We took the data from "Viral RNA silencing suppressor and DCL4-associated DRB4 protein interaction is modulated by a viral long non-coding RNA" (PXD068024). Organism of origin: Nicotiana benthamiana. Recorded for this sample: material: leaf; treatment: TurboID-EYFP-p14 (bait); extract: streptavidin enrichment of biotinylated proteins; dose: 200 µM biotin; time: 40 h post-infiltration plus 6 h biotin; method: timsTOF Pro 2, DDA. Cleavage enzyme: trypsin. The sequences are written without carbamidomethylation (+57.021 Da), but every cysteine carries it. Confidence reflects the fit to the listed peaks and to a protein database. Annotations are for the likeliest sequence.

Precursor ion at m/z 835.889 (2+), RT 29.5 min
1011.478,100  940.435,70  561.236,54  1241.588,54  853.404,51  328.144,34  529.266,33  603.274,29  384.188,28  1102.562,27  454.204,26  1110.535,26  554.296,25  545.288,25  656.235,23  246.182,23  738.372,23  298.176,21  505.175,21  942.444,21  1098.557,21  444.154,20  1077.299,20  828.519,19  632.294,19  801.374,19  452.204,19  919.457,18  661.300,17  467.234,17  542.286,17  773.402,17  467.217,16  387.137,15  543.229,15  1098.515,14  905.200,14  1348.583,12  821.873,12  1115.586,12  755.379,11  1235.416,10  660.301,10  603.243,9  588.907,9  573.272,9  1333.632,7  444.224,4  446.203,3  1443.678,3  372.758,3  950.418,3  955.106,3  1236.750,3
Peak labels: 738.37 -> y6; 853.40 -> y7; 940.44 -> y8; 1011.48 -> y9; 1110.54 -> y10; 1241.59 -> y11; 561.24 -> b6; 660.30 -> b7; 444.22 -> y4-H2O; 543.23 -> b6-H2O
Top hit: DGVGTMVASDLYEGTR (fairly confident, 90%)
Chemical formula: C69H111N19O27S | Calculated monoisotopic mass: 1669.7618 Da | Matched intensity: 36% | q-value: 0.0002 | Precursor neutral mass: 1669.763 Da | Order not shown by the fragments: D1-T5, L11-R16